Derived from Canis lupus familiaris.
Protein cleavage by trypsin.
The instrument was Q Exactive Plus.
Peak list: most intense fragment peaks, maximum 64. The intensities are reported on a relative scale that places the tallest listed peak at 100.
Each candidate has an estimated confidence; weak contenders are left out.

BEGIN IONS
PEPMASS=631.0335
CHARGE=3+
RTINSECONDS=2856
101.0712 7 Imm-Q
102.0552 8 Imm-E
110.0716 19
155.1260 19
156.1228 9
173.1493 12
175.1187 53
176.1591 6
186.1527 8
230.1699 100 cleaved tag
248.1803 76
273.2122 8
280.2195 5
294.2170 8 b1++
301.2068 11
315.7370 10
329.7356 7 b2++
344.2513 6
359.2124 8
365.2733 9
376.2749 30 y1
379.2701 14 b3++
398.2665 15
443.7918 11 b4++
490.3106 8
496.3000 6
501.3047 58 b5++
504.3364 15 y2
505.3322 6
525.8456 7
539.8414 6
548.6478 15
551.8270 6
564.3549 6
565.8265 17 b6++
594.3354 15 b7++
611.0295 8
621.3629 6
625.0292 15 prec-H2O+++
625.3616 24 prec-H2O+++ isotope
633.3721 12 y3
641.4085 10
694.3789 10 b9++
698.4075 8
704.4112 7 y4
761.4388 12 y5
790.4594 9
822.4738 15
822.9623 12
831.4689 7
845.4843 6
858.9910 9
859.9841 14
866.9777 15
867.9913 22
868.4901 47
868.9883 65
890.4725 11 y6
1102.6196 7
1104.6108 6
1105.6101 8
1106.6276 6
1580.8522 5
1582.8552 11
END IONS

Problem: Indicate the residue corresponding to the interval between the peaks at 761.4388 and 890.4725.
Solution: Delta = 129.0337; match: glutamate (E) (residue mass 129.0426).

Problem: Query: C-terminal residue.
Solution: K (lysine).

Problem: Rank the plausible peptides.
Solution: [TMT6plex]-K[TMT6plex]AVEDEGAEQK[TMT6plex]
Probability: 90%

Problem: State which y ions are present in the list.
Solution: y1, y2, y3, y4, y5 and y6.

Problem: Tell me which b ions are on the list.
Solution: b1, b2, b3, b4, b5, b6, b7 and b9.

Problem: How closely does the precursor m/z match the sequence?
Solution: The mass error is +6.3 ppm, as the calculated m/z is 631.0295.

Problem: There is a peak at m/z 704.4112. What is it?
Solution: The ion at m/z 704.4112 is y4, corresponding to the last 4 residues (AEQK), charge 1+.